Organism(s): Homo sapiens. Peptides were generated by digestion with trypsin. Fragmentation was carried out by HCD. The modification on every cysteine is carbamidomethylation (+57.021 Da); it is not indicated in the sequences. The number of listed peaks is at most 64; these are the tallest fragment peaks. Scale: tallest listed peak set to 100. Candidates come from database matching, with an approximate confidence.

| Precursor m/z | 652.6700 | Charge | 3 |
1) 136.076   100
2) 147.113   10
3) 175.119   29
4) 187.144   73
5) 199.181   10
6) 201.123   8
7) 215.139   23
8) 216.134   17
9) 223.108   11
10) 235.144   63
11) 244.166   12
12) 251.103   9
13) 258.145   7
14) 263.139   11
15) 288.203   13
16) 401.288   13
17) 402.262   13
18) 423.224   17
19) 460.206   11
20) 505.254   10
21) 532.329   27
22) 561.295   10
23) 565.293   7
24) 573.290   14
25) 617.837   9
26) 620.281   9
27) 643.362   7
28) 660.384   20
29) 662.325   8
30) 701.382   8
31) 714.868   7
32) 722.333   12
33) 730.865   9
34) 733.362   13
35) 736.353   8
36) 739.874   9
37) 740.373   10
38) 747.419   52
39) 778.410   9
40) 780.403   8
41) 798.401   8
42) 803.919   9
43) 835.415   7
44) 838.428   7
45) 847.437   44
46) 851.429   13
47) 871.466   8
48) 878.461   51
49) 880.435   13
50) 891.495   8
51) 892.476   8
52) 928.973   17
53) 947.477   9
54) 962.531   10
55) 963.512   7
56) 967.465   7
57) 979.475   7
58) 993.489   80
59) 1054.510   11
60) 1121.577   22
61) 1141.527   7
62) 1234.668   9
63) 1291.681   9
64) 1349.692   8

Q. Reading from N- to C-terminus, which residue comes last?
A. R = arginine.

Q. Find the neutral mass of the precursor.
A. Computed: 1954.988 Da. Method: (m/z − 1.00728) × 3.

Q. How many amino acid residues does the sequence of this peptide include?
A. Residues: 16.

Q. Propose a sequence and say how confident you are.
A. VYSKEDLKDMSQMILR
Confidence in the match: almost certain
Could also be: n/a

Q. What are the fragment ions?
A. {"136.076": "Y immonium", "175.119": "y1", "216.134": "internal SK", "223.108": "internal YS-CO", "235.144": "a2", "251.103": "internal YS", "258.145": "internal KE", "263.139": "b2", "288.203": "y2", "401.288": "y3", "460.206": "internal SKED", "532.329": "y4", "561.295": "y9^2+", "565.293": "y14^3+", "617.837": "y10^2+", "643.362": "y5-NH3", "660.384": "y5", "722.333": "b6", "730.865": "y12-H2O^2+", "739.874": "y12^2+", "740.373": "y12^2+ isotope", "747.419": "y6", "803.919": "y13^2+", "835.415": "b7", "838.428": "y14-H2O^2+", "847.437": "y14^2+", "878.461": "y7", "928.973": "y15^2+", "963.512": "b8", "993.489": "y8", "1121.577": "y9", "1234.668": "y10", "1349.692": "y11"}